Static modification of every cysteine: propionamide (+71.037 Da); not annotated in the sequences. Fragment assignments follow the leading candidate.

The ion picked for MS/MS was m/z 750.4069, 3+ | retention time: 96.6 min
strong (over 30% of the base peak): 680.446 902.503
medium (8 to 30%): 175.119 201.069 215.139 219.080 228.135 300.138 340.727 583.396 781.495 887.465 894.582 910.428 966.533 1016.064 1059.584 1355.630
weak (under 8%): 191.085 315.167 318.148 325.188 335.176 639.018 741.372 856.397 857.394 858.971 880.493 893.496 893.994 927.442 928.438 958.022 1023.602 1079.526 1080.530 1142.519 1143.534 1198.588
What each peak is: nothing assigned
Peptide call: not identified
Precursor neutral mass: 2248.199 Da

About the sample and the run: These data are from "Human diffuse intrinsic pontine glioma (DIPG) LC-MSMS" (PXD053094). The material is from Homo sapiens. Conditions of this sample: material: anti-Flag immunoprecipitate from whole-cell lysate; extract: Flag affinity pull-down, SDS-PAGE gel bands. Digestion protease: trypsin. Instrument = Q Exactive HF; fragmentation = HCD.